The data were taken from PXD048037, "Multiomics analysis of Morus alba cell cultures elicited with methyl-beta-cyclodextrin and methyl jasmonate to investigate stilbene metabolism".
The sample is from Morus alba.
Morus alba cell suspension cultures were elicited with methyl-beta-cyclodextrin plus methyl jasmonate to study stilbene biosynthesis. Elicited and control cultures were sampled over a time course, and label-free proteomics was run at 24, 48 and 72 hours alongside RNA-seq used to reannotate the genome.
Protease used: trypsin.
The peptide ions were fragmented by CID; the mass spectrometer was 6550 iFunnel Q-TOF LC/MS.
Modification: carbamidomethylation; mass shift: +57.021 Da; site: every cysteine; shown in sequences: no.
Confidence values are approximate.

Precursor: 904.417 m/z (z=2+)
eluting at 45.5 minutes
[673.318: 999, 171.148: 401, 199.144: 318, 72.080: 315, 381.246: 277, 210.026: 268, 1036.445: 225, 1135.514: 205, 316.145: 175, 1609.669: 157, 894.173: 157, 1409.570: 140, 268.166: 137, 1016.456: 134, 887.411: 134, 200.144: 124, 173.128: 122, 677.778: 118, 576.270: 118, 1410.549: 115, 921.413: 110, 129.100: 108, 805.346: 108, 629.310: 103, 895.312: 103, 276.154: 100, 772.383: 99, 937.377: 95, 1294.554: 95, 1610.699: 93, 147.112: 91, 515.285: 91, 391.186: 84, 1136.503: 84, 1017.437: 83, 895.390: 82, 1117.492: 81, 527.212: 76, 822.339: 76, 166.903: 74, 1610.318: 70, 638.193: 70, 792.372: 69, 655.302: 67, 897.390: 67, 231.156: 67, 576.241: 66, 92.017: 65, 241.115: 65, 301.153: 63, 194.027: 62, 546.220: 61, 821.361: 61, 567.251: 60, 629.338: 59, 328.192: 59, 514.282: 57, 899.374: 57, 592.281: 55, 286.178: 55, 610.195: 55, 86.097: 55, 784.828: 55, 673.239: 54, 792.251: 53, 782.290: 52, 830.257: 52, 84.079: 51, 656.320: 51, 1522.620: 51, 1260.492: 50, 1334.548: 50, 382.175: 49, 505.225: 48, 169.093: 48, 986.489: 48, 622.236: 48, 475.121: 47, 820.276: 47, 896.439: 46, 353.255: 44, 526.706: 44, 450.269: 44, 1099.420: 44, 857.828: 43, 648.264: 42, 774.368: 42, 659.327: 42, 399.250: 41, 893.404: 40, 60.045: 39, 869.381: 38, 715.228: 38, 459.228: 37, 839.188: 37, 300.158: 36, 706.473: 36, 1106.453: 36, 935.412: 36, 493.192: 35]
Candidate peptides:
* VVSIDDYEDVPANDEK (prob. 99%)
PTMs: none
Formula: C77H118N18O32
Calculated mass: 1806.8160 Da
Intensity explained: 52%
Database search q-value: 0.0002
Protein match: Cysteine proteinase RD21a (L484_008884, W9RJD1)
Observed mass: 1806.819 Da
Peak identities:
* 147.112 = y1
* 276.154 = y2
* 391.186 = y3
* 505.225 = y4
* 576.270 = y5
* 673.318 = y6
* 772.383 = y7
* 887.411 = y8
* 1016.456 = y9
* 1294.554 = y11
* 1409.570 = y12
* 1609.669 = y14
* 805.346 = y14^2
* 199.144 = b2
* 286.178 = b3
* 514.282 = b5
* 629.310 = b6
* 792.372 = b7
* 921.413 = b8
* 1036.445 = b9
* 1135.514 = b10
* 655.302 = y6-H2O
* 268.166 = b3-H2O
* 381.246 = b4-H2O
* 774.368 = b7-H2O
* 1117.492 = b10-H2O
* 171.148 = a2
* 527.212 = internal PANDE
* 60.045 = immonium S
* 72.080 = immonium V
* 86.097 = immonium L/I